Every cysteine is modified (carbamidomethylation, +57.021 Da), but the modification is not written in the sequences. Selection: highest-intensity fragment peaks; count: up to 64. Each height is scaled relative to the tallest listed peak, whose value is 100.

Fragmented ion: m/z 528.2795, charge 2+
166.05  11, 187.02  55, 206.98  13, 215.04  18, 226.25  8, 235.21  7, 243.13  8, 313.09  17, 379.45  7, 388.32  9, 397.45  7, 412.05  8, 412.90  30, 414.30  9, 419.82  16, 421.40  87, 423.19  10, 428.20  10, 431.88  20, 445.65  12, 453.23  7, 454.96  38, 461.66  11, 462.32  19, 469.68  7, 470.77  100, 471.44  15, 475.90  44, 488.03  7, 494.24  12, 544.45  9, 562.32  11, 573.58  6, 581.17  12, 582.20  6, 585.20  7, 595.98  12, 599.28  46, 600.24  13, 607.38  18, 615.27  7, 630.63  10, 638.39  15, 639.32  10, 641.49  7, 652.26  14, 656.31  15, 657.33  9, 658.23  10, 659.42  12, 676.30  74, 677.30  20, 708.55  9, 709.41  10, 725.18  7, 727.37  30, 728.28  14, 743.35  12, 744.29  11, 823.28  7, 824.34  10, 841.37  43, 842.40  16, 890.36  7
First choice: DVNKKASFF
Match confidence: firm, 99%
Modifications: none | Theoretical neutral mass: 1054.5447 Da | Mass error: -0.3 ppm | Share of listed intensity explained: 47% | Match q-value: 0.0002 | Species: Schizosaccharomyces pombe | Observed mass: 1054.544 Da | Residues the ladder does not order: none
Peak annotations: 166.05 y1+ | 187.02 a2+ | 215.04 b2+ | 313.09 y2+ | 421.40 y7++ | 453.23 y4-H2O+ | 470.77 y8++ | 585.20 b5+ | 599.28 y5+ | 600.24 y5+ isotope | 638.39 b6-H2O+ | 656.31 b6+ | 657.33 b6+ isotope | 727.37 y6+ | 728.28 y6+ isotope | 743.35 b7+ | 824.34 y7-NH3+ | 841.37 y7+ | 842.40 y7+ isotope | 890.36 b8+

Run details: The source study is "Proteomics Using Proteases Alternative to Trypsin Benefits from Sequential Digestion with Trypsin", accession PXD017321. Organism of origin: Schizosaccharomyces pombe OY26. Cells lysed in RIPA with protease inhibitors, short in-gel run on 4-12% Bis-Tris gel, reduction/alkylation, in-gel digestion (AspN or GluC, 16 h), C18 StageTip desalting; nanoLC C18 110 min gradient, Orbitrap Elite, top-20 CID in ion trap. Enzymatic digestion was performed using Asp-N. Recorded with CID fragmentation (instrument: LTQ Orbitrap Elite). The fragment scans are low resolution (about ±0.5 m/z).